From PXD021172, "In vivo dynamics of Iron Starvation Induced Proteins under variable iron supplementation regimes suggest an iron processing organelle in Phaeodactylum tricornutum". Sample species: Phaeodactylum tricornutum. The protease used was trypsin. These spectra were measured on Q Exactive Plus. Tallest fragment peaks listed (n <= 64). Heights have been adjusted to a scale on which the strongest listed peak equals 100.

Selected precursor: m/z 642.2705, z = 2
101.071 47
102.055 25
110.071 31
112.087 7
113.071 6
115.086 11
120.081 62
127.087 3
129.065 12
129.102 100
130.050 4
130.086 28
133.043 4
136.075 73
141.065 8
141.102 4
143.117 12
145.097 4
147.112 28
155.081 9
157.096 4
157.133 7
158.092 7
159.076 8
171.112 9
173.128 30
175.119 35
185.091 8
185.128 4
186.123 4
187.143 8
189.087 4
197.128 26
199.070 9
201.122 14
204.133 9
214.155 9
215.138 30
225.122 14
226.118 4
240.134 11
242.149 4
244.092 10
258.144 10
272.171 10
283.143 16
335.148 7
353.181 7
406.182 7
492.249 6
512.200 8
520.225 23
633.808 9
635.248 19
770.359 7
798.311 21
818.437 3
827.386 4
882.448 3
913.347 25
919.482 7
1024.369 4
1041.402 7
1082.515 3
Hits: {"ELQDYDNAC(cam)R": 0.99}
Mods: carbamidomethylation on C9 | Molecular formula: C51H78N16O21S | Calculated mass: 1282.5248 Da | Precursor error: +1.3 ppm | Intensity explained: 39% | Bond coverage: 8 of 9 | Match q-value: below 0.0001 | Protein match: Thymidylate kinase (PTTT1_LOCUS53502, A0A8J9XAE2) | Protein's organism: Phaeodactylum tricornutum | Measured neutral mass: 1282.526 Da | Residues whose order the peaks leave open: E1-L2
Identified fragments:
ion	m/z
immonium Q	101.071
a1	102.055
immonium R-NH3	112.087
immonium C(cam)	133.043
immonium Y	136.075
y1-NH3	158.092
y1	175.119
a2	215.138
b2-H2O	225.122
y2	335.148
b3-H2O	353.181
y3	406.182
y8-H2O++	512.200
y4	520.225
y5	635.248
y6	798.311
y7	913.347
y8-NH3	1024.369
y8	1041.402